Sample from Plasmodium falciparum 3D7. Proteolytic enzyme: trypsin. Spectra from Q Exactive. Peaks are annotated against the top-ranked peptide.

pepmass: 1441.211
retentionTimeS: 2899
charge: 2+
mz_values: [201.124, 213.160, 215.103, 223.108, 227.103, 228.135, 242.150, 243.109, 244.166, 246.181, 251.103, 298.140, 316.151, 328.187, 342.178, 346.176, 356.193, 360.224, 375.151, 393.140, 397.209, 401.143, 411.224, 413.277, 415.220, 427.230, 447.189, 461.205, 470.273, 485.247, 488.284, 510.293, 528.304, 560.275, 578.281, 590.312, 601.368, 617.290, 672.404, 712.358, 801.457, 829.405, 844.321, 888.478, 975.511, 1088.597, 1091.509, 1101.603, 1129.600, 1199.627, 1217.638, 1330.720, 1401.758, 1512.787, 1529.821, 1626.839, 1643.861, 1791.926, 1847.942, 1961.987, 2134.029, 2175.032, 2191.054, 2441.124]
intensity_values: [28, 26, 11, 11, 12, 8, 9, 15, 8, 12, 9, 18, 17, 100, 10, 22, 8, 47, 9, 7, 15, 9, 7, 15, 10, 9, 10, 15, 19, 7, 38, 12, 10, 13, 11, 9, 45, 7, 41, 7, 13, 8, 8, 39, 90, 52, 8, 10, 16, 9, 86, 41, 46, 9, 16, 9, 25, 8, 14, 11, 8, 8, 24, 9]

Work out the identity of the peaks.
246.181 y2 +VK | 360.224 y3 +N | 488.284 y4 +Q | 601.368 y5 +L | 672.404 y6 +A | 888.478 y8 +SE | 975.511 y9 +S | 1088.597 y10 +L | 1217.638 y11 +E | 1330.720 y12 +I | 1401.758 y13 +A | 1529.821 y14 +Q | 1643.861 y15 +N | 1847.942 y17 +GF | 1961.987 y18 +N | 2134.029 y20 +GD | 2191.054 y21 +G | 213.160 b2 +IV | 328.187 b3 +D | 528.304 b5 +IS | 1091.509 b11 | 470.273 y4-H2O | 1199.627 y11-H2O | 1512.787 y14-NH3 | 1626.839 y15-NH3 | 510.293 b5-H2O | 201.124 int. IS | 215.103 int. VD | 223.108 int. SY-CO | 242.150 int. LQ | 243.109 int. NQ | 251.103 int. SY | 298.140 int. DIS-H2O | 316.151 int. DIS | 342.178 int. QNV | 356.193 int. LQN | 375.151 int. SSEA | 393.140 int. YGGD | 415.220 int. VDIS | 427.230 int. NQAI

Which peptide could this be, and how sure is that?
IVDISYGGDNGFNQAIELSSEALQNVK
Chance of being right: 98%